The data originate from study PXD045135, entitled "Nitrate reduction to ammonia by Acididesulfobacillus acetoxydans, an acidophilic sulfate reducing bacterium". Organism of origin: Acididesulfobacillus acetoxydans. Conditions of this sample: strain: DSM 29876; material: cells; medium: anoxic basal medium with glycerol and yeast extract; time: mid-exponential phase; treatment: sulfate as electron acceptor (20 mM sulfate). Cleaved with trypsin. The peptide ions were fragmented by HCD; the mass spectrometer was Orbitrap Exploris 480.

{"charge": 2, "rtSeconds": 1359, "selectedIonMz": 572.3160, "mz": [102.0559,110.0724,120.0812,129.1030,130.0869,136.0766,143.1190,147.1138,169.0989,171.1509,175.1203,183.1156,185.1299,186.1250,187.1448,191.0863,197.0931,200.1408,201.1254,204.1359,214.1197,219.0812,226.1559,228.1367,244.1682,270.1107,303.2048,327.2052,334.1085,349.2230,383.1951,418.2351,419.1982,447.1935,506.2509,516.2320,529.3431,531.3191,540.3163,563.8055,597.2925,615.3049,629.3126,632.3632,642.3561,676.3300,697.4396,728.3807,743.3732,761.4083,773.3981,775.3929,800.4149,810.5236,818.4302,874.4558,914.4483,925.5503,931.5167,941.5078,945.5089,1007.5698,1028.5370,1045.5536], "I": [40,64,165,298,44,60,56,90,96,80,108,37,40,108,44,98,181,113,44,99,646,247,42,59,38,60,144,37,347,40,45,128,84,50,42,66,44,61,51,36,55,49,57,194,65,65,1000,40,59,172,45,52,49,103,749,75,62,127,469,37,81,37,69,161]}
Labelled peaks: 175.1203: y1, 191.0863: a2, 219.0812: b2, 270.1107: b3-CH4SO, 334.1085: b3, 349.2230: y7 2+, 383.1951: b4-CH4SO, 419.1982: a4, 447.1935: b4, 529.3431: y5, 540.3163: prec-CH4SO 2+, 563.8055: prec-NH3 2+, 697.4396: y7, 810.5236: y8, 925.5503: y9
Possible identities:
- M[Oxidation]ADIPAGALIR (confident)
Mass error: +5.0 ppm | Share of listed intensity explained: 30% | Source protein: Flagella basal body rod protein (DEACI_0244, A0A8S0WHV4) | Protein positions: 164-174 | Order not shown by the fragments: M1-A2, P5-A6, G7-I10
Further peaks fit a co-eluting peptide: VNLGETLDVGK (2+), giving 147.1138: y1, 204.1359: y2, 214.1197: b2, 303.2048: y3, 327.2052: b3, 418.2351: y4, 531.3191: y5, 632.3632: y6, 761.4083: y7, 818.4302: y8, 931.5167: y9, 1045.5536: y10